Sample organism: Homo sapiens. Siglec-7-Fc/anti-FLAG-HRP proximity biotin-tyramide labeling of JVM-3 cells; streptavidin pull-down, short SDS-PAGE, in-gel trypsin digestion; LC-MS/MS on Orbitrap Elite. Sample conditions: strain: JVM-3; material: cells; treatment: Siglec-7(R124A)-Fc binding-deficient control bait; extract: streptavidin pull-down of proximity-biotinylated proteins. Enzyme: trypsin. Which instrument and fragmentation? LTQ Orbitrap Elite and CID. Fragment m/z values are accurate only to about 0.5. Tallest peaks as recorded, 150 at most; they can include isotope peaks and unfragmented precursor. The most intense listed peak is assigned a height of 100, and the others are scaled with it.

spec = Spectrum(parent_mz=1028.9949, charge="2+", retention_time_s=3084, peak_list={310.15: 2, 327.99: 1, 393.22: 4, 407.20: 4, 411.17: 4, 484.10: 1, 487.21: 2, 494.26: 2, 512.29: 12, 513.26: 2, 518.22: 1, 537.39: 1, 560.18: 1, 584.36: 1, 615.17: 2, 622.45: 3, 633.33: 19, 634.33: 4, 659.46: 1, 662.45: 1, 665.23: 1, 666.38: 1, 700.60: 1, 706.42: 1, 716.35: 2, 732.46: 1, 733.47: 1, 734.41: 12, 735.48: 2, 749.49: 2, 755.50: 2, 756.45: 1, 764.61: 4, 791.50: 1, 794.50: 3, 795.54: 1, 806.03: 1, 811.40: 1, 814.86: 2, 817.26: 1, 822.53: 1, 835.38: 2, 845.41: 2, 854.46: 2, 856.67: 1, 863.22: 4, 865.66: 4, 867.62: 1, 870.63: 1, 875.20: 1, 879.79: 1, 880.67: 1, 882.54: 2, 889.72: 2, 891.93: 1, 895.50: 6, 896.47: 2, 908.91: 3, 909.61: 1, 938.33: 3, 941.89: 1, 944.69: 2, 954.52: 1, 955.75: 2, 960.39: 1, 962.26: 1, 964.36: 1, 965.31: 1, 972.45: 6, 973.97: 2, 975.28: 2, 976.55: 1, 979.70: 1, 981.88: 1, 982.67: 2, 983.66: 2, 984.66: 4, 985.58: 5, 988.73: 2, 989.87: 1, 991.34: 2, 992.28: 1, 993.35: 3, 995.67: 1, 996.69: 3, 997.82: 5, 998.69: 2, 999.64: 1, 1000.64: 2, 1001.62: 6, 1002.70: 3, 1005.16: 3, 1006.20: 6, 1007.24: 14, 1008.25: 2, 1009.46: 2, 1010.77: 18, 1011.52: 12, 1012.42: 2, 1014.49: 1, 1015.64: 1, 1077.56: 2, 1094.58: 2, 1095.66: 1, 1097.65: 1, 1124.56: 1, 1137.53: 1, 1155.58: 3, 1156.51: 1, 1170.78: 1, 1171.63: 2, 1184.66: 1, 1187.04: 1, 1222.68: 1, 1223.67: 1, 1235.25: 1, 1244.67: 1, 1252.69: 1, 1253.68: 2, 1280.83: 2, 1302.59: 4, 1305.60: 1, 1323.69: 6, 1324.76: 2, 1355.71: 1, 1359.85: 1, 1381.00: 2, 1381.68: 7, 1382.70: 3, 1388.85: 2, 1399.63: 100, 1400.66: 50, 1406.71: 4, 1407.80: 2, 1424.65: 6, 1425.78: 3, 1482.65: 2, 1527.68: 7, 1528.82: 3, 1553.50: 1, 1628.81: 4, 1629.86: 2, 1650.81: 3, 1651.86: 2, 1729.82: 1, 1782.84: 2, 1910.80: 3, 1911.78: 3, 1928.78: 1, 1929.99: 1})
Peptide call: [+27.9949]-VLSTTKPFEYETPEMEK
Confidence: 90%
Elemental formula: C92H141N19O32S | Calculated monoisotopic mass: 2055.9711 Da | Error: +2.0 ppm | Explained intensity: 52% | Cleavages seen: 11 of 16 | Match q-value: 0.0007 | Source protein: Gamma-interferon-inducible protein 16 (IFI16, Q16666) | Location: 209-225 | Organism: Homo sapiens | Order taken from the database: V1-L2, E9-E11, P13-E14, M15-E16
Marked peaks: y(3) at 407.20 | b(4)-H2O at 411.17 | b(5)-H2O at 512.29 | b(5)-H2O iso1 at 513.26 | y(5) at 633.33 | y(5) iso1 at 634.33 | y(6) at 734.41 | y(6) iso1 at 735.48 | y(12)^2+ at 764.61 | y(13)^2+ at 814.86 | y(14)^2+ at 865.66 | y(15)^2+ at 908.91 | y(9) at 1155.58 | y(9) iso1 at 1156.51 | y(10) at 1302.59 | b(11) at 1323.69 | b(11) iso1 at 1324.76 | y(11)-H2O at 1381.68 | y(11) at 1399.63 | y(11) iso1 at 1400.66 | b(12)-H2O at 1406.71 | b(12) at 1424.65 | b(12) iso1 at 1425.78 | y(12) at 1527.68 | y(12) iso1 at 1528.82 | y(13) at 1628.81 | y(13) iso1 at 1629.86 | b(14) at 1650.81 | b(14) iso1 at 1651.86 | b(16) at 1910.80 | b(16) iso1 at 1911.78